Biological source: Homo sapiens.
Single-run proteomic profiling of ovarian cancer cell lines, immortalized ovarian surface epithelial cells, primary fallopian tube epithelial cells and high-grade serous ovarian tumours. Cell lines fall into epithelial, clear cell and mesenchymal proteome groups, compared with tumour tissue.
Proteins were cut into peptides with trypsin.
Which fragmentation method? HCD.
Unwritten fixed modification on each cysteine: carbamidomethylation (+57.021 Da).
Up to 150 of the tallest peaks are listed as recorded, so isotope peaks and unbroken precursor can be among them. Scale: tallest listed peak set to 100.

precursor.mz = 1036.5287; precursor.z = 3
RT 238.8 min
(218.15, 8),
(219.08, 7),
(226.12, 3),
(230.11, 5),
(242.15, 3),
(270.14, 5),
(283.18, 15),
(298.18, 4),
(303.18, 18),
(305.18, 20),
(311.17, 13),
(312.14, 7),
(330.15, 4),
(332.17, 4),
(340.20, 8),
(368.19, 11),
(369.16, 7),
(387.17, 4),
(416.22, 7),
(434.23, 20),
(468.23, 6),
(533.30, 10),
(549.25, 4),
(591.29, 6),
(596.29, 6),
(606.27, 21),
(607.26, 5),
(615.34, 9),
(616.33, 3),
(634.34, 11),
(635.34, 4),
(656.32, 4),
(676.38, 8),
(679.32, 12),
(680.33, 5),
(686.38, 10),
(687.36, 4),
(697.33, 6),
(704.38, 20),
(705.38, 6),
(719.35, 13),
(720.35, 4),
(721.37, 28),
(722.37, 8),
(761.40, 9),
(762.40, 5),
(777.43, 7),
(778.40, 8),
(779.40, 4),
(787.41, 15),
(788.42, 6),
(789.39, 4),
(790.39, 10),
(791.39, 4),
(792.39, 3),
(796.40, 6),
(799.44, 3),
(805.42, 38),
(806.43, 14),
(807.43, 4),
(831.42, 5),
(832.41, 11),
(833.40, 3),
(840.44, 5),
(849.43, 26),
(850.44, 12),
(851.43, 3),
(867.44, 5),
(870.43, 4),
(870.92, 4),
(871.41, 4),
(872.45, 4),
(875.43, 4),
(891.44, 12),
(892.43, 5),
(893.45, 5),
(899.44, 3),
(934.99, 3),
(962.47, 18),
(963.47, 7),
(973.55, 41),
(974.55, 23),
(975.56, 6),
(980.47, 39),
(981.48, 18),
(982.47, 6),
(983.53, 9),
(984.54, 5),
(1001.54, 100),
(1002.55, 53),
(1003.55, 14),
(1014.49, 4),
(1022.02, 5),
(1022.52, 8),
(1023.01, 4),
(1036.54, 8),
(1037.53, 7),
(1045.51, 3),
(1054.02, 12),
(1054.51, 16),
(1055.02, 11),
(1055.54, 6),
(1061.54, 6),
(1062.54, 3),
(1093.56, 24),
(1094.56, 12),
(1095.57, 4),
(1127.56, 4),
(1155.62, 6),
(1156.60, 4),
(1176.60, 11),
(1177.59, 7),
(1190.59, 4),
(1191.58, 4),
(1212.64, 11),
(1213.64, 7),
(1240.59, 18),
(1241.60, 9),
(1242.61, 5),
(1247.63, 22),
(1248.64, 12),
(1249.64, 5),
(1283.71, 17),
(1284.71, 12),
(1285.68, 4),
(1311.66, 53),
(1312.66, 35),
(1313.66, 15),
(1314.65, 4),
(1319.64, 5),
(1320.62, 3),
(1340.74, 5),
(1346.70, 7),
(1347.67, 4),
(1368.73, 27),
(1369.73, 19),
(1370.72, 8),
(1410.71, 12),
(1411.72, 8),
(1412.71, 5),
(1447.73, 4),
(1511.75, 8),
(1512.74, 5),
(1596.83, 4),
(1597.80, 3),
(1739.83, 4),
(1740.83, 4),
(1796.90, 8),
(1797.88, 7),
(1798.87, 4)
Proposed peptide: ERASFITPVPGGVGPMTVAM[Oxidation]LMQSTVESAK
Match probability: 0.99
Chemical formula: C134H223N35O43S3; Precursor mass error: +4.6 ppm; Intensity explained: 65%; Bonds covered: 20 of 29; Protein match: C-1-tetrahydrofolate synthase, cytoplasmic (MTHFD1, P11586); Protein positions: 263-292; Organism: Homo sapiens; Observed mass: 3106.564 Da
Fragment matches: 218.15 -> y2 | 219.08 -> int AM[Oxidation] | 298.18 -> int TPV | 305.18 -> y3 | 311.17 -> int VPGG | 312.14 -> int PMT-18 | 330.15 -> int PMT | 332.17 -> int MTV | 368.19 -> int PGGVG | 387.17 -> int GPMT | 416.22 -> y4-18 | 434.23 -> y4 | 533.30 -> y5 | 591.29 -> b5 | 616.33 -> y6-18 | 634.34 -> y6 | 656.32 -> y12^2 | 676.38 -> a6 | 704.38 -> b6 | 705.38 -> b6 M+1 | 721.37 -> y7 | 722.37 -> y7 M+1 | 777.43 -> a7 | 787.41 -> b7-18 | 788.42 -> b7-18 M+1 | 805.42 -> b7 | 806.43 -> b7 M+1 | 807.43 -> b7 M+2 | 831.42 -> y8-18 | 832.41 -> y8-17 | 840.44 -> b17-18^2 | 849.43 -> y8 | 850.44 -> y8 M+1 | 870.43 -> y16^2 | 962.47 -> y9-18 | 963.47 -> y9-18 M+1 | 973.55 -> a9 | 974.55 -> a9 M+1 | 975.56 -> a9 M+2 | 980.47 -> y9 | 981.48 -> y9 M+1 | 983.53 -> b9-18 | 984.54 -> b9-18 M+1 | 1001.54 -> b9 | 1002.55 -> b9 M+1 | 1003.55 -> b9 M+2 | 1022.02 -> y21-64^2 | 1022.52 -> y21-64^2 M+1 | 1023.01 -> y21-64^2 M+2 | 1045.51 -> y21-17^2 | 1054.02 -> y21^2 | 1054.51 -> y21^2 M+1 | 1055.02 -> y21^2 M+2 | 1093.56 -> y10 | 1094.56 -> y10 M+1 | 1095.57 -> y10 M+2 | 1155.62 -> b11 | 1176.60 -> y11-64 | 1212.64 -> b12 | 1213.64 -> b12 M+1 | 1240.59 -> y11 | 1241.60 -> y11 M+1 | 1242.61 -> y11 M+2 | 1247.63 -> y12-64 | 1248.64 -> y12-64 M+1 | 1249.64 -> y12-64 M+2 | 1340.74 -> a14 | 1346.70 -> y13-64 | 1368.73 -> b14 | 1369.73 -> b14 M+1 | 1370.72 -> b14 M+2 | 1410.71 -> y13 | 1411.72 -> y13 M+1 | 1511.75 -> y14 | 1512.74 -> y14 M+1 | 1596.83 -> b16